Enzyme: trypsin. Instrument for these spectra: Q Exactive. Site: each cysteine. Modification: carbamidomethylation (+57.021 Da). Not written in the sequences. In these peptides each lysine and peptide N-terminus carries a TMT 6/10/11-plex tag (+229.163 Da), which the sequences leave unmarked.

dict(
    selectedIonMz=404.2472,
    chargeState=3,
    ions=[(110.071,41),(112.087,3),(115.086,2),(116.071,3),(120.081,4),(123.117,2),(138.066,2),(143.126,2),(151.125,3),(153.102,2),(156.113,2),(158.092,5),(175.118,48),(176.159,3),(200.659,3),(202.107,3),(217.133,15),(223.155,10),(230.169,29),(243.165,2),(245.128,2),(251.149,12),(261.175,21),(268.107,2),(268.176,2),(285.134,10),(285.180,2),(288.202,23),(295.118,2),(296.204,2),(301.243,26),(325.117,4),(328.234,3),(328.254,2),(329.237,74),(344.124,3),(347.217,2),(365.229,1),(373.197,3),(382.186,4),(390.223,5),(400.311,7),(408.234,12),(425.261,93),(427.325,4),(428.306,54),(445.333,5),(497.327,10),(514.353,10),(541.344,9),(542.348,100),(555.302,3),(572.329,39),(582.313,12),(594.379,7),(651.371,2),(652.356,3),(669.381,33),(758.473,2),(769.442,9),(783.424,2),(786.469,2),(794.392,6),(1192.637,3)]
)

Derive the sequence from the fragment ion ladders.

The precursor has m/z 404.2472 and charge 3+, which gives a neutral mass of 1209.720 Da.

Beginning at water plus a proton (19.018), read the y ions from the C-terminus:
y1 175.118: +156.100 = R
y2 288.202: +113.084 = L/I
y3 425.261: +137.059 = H
y4 572.329: +147.068 = F
y5 669.381: +97.052 = P
y6 783.424: +114.043 = N
Beyond the last y ion, up to the whole peptide (MH+): 427.30 = maybe V + V, after taking off the terminal +229.16

Start at 1.007 (a proton) and follow the b series from the N-terminus:
b1 329.237: +328.230 = V with the terminal +229.16
b2 428.306: +99.069 = V
b3 542.348: +114.042 = N
b5 786.469: +244.121 = a gap, perhaps F + P, or L/I + M
The gap from the last b ion to the whole peptide (MH+, less water) is 406.25, which corresponds to an unassigned stretch

The peptide assignment is VVNPFHLR, for which the calculated mass is 1209.719 Da. The steps do not tell L from I, so the letters chosen there are not shown by the ladders.

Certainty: 99%
Peak identities: 542.348 (b3), 425.261 (y3), 329.237 (b1), 428.306 (b2), 175.118 (y1), 110.071 (imm H), 572.329 (y4), 669.381 (y5), 230.169 (cleaved tag), 301.243 (a1), 288.202 (y2), 217.133 (internal-PF-CO), 251.149 (internal-HL), 408.234 (y3-NH3), 514.353 (a3), 223.155 (internal-HL-CO), 285.134 (internal-FH), 769.442 (b5-NH3), 400.311 (a2), 158.092 (y1-NH3), 120.081 (imm F), 382.186 (internal-PFH), 112.087 (imm R-NH3), 555.302 (y4-NH3), 652.356 (y5-NH3), 786.469 (b5), 758.473 (a5), 245.128 (internal-PF), 783.424 (y6)